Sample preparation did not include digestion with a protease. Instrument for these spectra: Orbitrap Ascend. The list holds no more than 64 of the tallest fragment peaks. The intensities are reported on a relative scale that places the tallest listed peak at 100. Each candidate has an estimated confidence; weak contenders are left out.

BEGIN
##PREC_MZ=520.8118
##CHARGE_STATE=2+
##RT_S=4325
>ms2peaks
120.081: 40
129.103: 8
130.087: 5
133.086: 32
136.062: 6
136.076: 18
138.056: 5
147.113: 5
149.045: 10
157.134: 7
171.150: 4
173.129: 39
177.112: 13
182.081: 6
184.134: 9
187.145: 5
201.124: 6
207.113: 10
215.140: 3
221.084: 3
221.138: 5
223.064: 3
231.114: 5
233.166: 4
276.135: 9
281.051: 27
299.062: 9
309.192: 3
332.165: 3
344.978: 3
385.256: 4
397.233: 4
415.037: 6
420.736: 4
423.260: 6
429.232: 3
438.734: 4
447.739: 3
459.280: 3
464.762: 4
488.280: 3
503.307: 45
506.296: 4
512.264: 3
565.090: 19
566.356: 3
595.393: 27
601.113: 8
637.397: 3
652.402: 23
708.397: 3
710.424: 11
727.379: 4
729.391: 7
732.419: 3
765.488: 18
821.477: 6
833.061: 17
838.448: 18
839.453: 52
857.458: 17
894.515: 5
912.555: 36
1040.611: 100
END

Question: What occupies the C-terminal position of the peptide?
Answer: Lysine (K).

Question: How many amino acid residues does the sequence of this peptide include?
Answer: Residues: 9.

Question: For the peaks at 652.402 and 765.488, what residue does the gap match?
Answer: A difference of 113.086 is observed; it matches leucine or isoleucine (L/I), residue mass 113.084.

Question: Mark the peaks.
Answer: 147.11 -> y1, 423.26 -> y3, 652.40 -> y5, 765.49 -> y6, 912.56 -> y7, 276.14 -> b3, 894.52 -> b8, 129.10 -> y1-H2O, 130.09 -> y1-NH3, 1040.61 -> prec, 506.30 -> int LTKY, 120.08 -> imm F, 136.08 -> imm Y

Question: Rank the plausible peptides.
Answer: GAFLTKYLK
Posterior probability: 99%

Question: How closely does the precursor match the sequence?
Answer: Error +2.3 ppm vs. calculated m/z 520.8106.

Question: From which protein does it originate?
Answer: Retinol dehydrogenase 5 (RDH5, Q92781), residues 239 to 247.

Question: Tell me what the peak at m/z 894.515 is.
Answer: m/z 894.515 is b8: the first 8 residues (GAFLTKYL), charge 1+.